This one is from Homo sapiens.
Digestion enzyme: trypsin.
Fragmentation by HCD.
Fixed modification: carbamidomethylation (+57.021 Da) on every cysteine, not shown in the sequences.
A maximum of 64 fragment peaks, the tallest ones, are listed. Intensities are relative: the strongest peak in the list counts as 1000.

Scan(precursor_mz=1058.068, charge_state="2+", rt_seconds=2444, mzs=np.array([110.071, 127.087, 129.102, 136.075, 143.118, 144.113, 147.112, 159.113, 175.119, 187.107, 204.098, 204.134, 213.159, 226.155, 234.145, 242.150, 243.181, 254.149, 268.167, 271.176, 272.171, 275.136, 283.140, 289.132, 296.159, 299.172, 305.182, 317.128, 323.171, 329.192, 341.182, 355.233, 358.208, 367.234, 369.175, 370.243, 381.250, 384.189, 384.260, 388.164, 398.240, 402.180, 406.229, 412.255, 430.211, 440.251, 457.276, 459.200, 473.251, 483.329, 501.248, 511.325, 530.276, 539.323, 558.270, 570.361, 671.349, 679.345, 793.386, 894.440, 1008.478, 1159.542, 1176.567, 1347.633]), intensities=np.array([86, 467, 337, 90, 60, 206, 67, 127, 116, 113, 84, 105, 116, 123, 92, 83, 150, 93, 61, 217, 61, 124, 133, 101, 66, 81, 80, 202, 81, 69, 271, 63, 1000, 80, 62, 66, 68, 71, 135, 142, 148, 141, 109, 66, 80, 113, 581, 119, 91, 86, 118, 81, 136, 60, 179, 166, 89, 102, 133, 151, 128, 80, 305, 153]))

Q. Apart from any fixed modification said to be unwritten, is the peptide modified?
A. Yes, report carbamylation on the N-terminus.

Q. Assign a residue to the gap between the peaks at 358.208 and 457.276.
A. Gap: 99.068 | Match: valine (V) | Residue mass: 99.068

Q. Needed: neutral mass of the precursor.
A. Subtract 1.00728 from the m/z and multiply the result by 2: 2114.121 Da.

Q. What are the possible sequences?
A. [+43.0058]-SVKVIVVGNPANTNCLTASK
Chance of being right: 0.99

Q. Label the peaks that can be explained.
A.
129.102,y1-H2O
147.112,y1
234.145,y2
283.140,internal-NPA
305.182,y3
341.182,b3-NH3
358.208,b3
384.189,internal-PANT
388.164,internal-NCL
406.229,y4
440.251,b4-NH3
457.276,b4
570.361,b5
679.345,y6
793.386,y7
894.440,y8
1008.478,y9
1159.542,y11-NH3
1176.567,y11
1347.633,y13

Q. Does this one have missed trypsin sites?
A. 1; cleavage was missed after K3.